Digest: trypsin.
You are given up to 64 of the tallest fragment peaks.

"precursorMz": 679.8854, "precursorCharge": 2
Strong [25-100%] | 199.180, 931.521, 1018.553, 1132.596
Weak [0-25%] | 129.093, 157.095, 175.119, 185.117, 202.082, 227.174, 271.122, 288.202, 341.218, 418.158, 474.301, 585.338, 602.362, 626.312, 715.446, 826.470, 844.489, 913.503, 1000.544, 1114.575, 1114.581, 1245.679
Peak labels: 175.12 y1; 288.20 y2; 474.30 y4; 602.36 y5; 715.45 y6; 844.49 y7; 931.52 y8; 1018.55 y9; 1132.60 y10; 1245.68 y11; 227.17 b2; 341.22 b3; 585.34 y5-NH3; 913.50 y8-H2O; 1000.54 y9-H2O; 1114.58 y10-H2O; 626.31 b6-H2O; 199.18 a2; 202.08 internal NS; 418.16 internal NSSE
Top candidate: IINSSEIQSVLR (firm)
Modifications: none
Formula: C58H103N17O20
Calculated mass: 1357.7565 Da
Share of listed intensity explained: 93%
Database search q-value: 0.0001
Order not fixed by the main ion series: S9-V10